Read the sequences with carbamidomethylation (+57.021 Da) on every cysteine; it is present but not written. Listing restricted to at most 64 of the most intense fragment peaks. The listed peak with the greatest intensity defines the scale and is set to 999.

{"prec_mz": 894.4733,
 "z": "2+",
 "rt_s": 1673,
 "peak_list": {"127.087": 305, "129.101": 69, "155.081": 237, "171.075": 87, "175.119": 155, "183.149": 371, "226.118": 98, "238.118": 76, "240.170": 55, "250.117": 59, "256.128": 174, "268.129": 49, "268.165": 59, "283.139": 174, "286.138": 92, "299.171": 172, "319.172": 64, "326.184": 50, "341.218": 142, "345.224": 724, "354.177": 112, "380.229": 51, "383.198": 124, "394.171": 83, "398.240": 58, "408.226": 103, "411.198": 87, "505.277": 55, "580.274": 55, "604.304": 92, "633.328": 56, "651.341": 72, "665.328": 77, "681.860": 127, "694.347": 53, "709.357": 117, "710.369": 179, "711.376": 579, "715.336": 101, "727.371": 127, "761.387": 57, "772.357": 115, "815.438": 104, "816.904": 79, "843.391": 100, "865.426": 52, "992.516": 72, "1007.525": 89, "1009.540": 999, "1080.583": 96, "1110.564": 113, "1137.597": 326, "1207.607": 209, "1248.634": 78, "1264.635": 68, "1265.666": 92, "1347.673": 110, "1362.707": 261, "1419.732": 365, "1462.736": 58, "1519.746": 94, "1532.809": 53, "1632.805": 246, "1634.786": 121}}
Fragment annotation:
y1 +R	175.119
y3 +GL	345.224
y7	711.376
y10 +P[Oxidation]GK	1009.540
y10²⁺	505.277
y11 +A	1080.583
y12 +G	1137.597
y13 +Q	1265.666
y13²⁺	633.328
y14 +P	1362.707
y14²⁺	681.860
y15 +G	1419.732
y15²⁺	710.369
y16 +I	1532.809
y17²⁺ +P	815.438
b3 +TGP	256.128
b7	651.341
y7-NH3	694.347
y10-NH3	992.516
y13-NH3	1248.634
b3-H2O	238.118
b5-H2O	408.226
b9-H2O	761.387
internal GP-CO	127.087
internal GP	155.081
internal P[Oxidation]G	171.075
internal PQ	226.118
internal GPI	268.165
internal GPQ	283.139
internal DGL	286.138
internal P[Oxidation]GK	299.171
internal PQGA	354.177
internal KPGP	380.229
Assignment: TGPIGPQGAP[Oxidation]GKPGPDGLR (toss-up, 60%); else TGPIGPQGAPGKP[Oxidation]GPDGLR (long shot, 10%)

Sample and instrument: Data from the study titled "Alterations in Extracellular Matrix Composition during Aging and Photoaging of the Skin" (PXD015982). Species of origin: Homo sapiens. Cryo-milled skin was extracted step-wise into a cellular fraction (NaCl/CHAPS), a soluble ECM fraction (chaotrope) and an insoluble ECM fraction (CNBr digest). Each fraction was digested by FASP with trypsin and analysed by nanoLC C18 120-min gradient on an LTQ Orbitrap Velos with top-20 CID. The sample: material: skin, inner arm (sun-protected); extract: insoluble ECM fraction (CNBr digest). The protease used was trypsin. Instrument used: LTQ Orbitrap Velos. Fragmentation used: HCD.